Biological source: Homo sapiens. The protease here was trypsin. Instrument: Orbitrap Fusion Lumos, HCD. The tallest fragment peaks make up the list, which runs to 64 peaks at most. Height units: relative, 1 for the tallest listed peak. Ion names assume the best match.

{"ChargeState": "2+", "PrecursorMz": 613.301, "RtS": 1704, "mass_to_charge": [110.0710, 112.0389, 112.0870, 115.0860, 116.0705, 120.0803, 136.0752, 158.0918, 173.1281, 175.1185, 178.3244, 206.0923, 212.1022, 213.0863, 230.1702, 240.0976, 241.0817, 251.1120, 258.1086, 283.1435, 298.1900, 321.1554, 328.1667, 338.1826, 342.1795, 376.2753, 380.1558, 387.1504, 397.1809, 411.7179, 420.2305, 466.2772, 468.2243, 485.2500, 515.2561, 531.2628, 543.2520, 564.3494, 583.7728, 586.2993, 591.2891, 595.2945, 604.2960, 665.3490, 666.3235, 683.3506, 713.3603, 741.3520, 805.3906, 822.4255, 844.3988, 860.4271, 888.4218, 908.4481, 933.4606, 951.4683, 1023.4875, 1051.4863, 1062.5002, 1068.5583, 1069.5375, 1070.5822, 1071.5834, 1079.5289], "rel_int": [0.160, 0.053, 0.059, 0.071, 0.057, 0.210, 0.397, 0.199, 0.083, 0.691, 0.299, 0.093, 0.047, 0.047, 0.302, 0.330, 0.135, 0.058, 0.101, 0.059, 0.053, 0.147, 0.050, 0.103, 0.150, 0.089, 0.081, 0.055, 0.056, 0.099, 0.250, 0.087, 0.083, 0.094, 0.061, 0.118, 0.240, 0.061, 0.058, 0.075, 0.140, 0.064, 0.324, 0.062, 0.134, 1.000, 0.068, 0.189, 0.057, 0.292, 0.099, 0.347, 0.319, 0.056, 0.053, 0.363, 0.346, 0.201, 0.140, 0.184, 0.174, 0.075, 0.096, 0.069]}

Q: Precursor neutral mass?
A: By the relation M = (m/z − 1.00728) × 2, M is 1224.587 Da.

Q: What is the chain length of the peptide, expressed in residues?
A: It has 9 residues.

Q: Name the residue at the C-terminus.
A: It is arginine (R).

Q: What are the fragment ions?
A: 175.1185 y1 +R | 338.1826 y2 +Y | 485.2500 y3 +F | 586.2993 y4 +T | 683.3506 y5 +P | 342.1795 y5^2 | 420.2305 y6^2 +R | 258.1086 b2 +(ac)-SQ | 387.1504 b3 +E | 543.2520 b4 +R | 741.3520 b6 +PT | 888.4218 b7 +F | 1051.4863 b8 +Y | 158.0918 y1-NH3 | 321.1554 y2-NH3 | 468.2243 y3-NH3 | 666.3235 y5-NH3 | 822.4255 y6-NH3 | 411.7179 y6-NH3^2 | 951.4683 y7-NH3 | 1079.5289 y8-NH3 | 240.0976 b2-H2O | 241.0817 b2-NH3 | 515.2561 a4 | 713.3603 a6 | 860.4271 a7 | 1023.4875 a8 | 604.2960 prec-H2O^2 | 112.0870 Imm-R-NH3 | 120.0803 Imm-F | 136.0752 Imm-Y

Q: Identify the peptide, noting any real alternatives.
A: (ac)-SQERPTFYR [99%]

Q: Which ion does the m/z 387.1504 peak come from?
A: Peak at m/z 387.1504, assigned b3: the first 3 residues (SQE), charge 1+.

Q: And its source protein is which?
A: Mitogen-activated protein kinase 14 (MAPK14, Q16539), residues 2 to 10.

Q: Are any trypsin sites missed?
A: None were missed.

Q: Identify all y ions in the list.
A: y1, y2, y3, y4, y5 and y6.